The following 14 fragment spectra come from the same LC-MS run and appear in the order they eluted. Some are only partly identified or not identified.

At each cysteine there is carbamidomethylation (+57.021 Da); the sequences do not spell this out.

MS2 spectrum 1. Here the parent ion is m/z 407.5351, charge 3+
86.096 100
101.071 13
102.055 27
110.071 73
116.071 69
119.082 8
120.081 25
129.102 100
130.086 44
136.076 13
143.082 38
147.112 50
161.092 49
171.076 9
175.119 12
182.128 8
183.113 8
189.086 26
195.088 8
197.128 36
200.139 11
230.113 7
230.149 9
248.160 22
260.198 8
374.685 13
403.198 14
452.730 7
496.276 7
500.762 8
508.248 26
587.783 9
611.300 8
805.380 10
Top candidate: TSTSTRNYYK (likely, 80%)
Observed mass: 1219.583 Da
Annotation: 129.102 = y1-H2O, 147.112 = y1, 161.092 = a2, 130.086 = y1-NH3, 508.248 = y8-NH3++, 189.086 = b2, 374.685 = b7++, 136.076 = immonium Y, 171.076 = b2-H2O

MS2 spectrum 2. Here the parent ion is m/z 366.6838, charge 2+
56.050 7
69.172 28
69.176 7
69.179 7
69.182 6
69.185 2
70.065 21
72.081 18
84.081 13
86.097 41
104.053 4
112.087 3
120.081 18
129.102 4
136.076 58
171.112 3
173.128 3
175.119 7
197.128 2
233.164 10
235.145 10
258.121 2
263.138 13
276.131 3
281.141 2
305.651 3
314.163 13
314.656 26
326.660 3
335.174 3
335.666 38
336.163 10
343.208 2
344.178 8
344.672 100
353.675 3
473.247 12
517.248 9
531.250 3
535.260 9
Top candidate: none found
Observed mass: 731.353 Da

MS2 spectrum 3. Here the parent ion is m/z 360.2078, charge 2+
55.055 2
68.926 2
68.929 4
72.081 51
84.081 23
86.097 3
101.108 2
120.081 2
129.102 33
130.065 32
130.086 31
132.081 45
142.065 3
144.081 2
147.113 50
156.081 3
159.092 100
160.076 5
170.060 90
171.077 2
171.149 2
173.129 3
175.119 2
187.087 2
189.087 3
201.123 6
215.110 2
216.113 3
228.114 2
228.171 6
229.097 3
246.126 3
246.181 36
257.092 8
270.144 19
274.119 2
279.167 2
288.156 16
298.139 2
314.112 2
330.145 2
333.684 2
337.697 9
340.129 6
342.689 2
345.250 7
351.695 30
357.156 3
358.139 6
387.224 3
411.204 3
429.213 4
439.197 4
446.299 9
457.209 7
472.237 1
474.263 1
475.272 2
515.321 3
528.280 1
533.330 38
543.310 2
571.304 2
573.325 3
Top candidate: no confident match
Observed mass: 718.401 Da

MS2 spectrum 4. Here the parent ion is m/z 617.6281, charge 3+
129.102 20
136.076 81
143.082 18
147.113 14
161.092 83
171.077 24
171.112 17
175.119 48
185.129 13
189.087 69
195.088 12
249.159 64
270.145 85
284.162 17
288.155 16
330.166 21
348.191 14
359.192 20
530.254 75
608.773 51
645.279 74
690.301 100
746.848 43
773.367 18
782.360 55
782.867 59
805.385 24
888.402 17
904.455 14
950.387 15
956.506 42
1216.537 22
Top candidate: not identified
Observed mass: 1849.862 Da

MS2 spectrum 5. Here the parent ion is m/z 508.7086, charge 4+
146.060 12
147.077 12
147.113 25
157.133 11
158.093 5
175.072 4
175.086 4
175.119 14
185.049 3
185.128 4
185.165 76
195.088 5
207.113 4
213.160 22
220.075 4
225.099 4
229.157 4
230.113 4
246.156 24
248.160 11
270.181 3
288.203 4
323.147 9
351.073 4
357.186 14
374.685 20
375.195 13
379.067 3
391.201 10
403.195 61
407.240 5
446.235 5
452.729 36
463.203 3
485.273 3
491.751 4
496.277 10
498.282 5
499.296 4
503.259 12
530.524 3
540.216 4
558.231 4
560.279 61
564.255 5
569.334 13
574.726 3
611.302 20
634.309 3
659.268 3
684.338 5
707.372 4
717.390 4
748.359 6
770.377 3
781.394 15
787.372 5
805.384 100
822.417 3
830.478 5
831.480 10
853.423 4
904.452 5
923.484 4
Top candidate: no confident match
Observed mass: 2030.805 Da

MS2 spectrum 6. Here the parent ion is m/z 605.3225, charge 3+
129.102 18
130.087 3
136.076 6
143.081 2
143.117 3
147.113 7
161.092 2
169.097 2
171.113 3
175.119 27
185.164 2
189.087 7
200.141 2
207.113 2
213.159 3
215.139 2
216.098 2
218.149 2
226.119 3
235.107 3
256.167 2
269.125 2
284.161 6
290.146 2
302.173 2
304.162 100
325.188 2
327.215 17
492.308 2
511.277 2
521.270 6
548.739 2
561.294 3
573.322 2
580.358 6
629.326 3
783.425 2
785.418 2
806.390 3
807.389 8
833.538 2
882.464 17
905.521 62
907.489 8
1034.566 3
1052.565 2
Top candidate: not identified
Observed mass: 1812.946 Da

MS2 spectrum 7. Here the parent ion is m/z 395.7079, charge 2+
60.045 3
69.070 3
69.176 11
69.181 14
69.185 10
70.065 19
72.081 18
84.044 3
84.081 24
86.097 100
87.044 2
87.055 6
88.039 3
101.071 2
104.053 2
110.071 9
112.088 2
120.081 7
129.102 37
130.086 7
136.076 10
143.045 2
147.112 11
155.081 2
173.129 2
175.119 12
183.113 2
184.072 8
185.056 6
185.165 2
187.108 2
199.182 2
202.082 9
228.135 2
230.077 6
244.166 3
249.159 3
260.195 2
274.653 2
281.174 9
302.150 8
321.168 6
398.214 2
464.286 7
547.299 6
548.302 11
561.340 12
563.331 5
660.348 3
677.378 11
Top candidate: NDPGFLK (toss-up, 50%)
Observed mass: 789.401 Da
Annotation: 86.097 = immonium L/I, 129.102 = y1-H2O, 84.081 = immonium K-NH3, 70.065 = immonium P, 561.340 = y5, 147.112 = y1, 202.082 = a2, 281.174 = y5++, 302.150 = int(PGF), 464.286 = y4, 130.086 = y1-NH3, 120.081 = immonium F, 87.055 = a1, 230.077 = b2, 88.039 = immonium D, 155.081 = int(PG), 260.195 = y2

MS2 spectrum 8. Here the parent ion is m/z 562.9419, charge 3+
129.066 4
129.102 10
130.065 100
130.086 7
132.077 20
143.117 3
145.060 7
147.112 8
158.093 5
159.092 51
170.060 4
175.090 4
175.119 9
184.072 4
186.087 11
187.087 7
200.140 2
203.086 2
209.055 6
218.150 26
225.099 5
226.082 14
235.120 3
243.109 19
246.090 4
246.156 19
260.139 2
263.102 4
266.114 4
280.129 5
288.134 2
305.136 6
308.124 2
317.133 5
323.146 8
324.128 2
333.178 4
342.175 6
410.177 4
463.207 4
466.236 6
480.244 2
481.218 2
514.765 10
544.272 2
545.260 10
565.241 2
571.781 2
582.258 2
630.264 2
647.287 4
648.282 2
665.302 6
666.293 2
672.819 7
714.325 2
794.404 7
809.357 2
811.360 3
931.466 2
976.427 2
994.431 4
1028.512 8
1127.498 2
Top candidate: no peptide assigned
Observed mass: 1685.804 Da
A peptide near this m/z would explain some peaks: NQVAMNPHNTVFDAK (3+), giving 147.112 = y1, 218.150 = y2, 243.109 = b2, 333.178 = y3, 342.175 = b3, 480.244 = y4, 794.404 = y7, 931.466 = y8, 1028.512 = y9

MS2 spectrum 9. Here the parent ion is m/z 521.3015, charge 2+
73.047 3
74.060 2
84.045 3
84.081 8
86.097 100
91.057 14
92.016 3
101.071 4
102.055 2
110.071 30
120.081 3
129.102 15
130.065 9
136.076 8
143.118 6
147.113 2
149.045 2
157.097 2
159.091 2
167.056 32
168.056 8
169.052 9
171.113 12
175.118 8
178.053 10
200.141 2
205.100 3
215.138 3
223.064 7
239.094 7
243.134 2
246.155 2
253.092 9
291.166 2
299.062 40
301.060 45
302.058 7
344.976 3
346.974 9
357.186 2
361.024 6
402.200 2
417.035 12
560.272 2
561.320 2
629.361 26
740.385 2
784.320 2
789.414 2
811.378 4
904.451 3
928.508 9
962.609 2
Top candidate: IGLEPIQGSK (likely, 70%)
Observed mass: 1040.588 Da
Annotation: 86.097 = immonium L/I, 629.361 = y6, 129.102 = y1-H2O, 171.113 = b2, 928.508 = y9, 84.081 = immonium K-NH3, 143.118 = a2, 101.071 = immonium Q, 84.045 = immonium E-H2O, 402.200 = y4-NH3, 102.055 = immonium E, 291.166 = y3, 147.113 = y1

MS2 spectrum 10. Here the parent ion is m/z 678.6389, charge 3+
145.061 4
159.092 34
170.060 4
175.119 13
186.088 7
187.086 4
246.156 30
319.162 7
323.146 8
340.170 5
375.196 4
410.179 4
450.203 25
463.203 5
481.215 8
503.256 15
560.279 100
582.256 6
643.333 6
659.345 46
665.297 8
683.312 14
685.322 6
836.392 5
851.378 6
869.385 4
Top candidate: no confident match
Observed mass: 2032.895 Da

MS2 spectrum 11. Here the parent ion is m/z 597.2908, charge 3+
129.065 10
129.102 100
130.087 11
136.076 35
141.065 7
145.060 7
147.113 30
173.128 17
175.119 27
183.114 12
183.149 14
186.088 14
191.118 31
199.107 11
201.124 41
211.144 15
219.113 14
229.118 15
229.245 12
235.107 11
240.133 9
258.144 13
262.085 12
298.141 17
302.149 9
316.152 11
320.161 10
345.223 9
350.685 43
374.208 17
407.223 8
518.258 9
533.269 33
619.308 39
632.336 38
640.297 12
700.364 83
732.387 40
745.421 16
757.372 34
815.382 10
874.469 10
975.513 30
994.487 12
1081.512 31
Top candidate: unidentified
Observed mass: 1788.851 Da

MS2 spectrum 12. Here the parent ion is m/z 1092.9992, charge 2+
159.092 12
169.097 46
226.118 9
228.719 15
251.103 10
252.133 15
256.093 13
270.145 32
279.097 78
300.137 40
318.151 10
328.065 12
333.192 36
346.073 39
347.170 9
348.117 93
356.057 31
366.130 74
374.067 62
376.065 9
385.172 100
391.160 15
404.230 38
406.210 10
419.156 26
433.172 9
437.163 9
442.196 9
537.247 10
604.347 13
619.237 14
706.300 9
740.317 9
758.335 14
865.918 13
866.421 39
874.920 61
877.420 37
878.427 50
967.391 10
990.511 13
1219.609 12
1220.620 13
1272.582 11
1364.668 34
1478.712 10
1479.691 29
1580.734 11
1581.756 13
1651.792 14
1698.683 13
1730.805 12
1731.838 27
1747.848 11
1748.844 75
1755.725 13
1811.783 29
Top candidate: no reliable match
Observed mass: 2183.984 Da

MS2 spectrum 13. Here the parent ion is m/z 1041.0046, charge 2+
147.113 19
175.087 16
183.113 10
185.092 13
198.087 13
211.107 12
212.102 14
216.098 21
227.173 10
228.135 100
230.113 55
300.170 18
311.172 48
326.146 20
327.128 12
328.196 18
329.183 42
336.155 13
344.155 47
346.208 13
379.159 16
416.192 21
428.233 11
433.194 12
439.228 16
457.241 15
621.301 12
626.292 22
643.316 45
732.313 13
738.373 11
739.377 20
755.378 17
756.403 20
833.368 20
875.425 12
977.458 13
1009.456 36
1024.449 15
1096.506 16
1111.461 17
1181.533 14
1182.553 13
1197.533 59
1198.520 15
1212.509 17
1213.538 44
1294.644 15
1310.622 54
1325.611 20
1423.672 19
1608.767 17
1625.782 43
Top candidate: unassigned
Observed mass: 2079.995 Da

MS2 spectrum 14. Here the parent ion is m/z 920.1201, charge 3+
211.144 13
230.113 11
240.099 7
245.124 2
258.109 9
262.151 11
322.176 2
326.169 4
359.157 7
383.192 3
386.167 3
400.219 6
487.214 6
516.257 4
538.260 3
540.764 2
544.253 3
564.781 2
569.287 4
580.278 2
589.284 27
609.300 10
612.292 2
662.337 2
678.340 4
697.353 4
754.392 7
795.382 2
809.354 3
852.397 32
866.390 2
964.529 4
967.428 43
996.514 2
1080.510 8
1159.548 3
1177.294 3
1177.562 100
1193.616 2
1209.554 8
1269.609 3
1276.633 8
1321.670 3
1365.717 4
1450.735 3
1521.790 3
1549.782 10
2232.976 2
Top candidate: unknown
Observed mass: 2757.338 Da

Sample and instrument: In terms of species, the sample is from Caenorhabditis elegans. The study asks how C. elegans encodes a learned salt concentration, and seeks neuronal targets of the kinase PKC-1. Neuron-specific proteins were biotinylated by pan-neuronal TurboID and enriched with streptavidin. Total and phosphopeptide profiles were then compared between pkc-1 loss-of-function mutants and worms expressing gain-of-function pkc-1 pan-neuronally, in triplicate. Sample details: material: whole animals, neuronal proteins labelled by TurboID; genotype: pkc-1(nj3) loss of function; pan-neuronal TurboID; time: young adult; extract: streptavidin-enriched proteins, total peptides. The peptides come from proteins digested with trypsin. Instrument: Q Exactive HF, HCD.